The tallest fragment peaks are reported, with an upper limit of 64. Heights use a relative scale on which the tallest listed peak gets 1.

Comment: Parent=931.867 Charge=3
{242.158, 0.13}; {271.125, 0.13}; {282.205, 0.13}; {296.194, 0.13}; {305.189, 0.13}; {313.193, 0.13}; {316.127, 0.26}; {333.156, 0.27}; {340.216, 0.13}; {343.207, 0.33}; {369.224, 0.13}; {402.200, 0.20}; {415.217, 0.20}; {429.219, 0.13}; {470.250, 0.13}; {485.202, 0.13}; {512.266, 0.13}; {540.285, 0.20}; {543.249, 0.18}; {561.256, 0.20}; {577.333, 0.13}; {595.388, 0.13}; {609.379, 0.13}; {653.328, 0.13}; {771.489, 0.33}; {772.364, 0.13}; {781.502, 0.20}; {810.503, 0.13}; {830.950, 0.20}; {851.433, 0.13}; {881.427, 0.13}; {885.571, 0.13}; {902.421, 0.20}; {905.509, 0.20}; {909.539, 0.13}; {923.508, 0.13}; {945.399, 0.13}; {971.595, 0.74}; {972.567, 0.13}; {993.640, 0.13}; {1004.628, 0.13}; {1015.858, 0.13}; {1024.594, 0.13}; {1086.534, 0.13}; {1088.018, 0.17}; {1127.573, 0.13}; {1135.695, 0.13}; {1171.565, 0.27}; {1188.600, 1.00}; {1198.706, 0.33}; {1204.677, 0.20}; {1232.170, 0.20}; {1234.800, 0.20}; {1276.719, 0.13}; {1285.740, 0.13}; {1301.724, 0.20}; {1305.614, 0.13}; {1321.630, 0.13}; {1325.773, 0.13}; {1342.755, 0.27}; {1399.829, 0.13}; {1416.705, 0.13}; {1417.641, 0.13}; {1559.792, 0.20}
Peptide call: LQTPLASLVVIVC[Carbamidomethyl]GGSNISLAQLQALK
Probability: 90%
Runners-up: n/a
Mods: carbamidomethylation on C13 | Molecular formula: C124H217N33O37S | Theoretical neutral mass: 2792.5834 Da | Matched intensity: 17% | Measured neutral mass: 2792.579 Da | Order not shown by the fragments: L1-Q2, T3-I11, C13-G14, N17-I18, S19-K27
Peak identities: y9 = 971.595; b10-H2O = 1004.628; b11 = 1135.695; y11 = 1198.706; y25(2+) = 1276.719; y12 = 1285.740; y13 = 1342.755; y15 = 1559.792

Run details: Digestion enzyme: trypsin.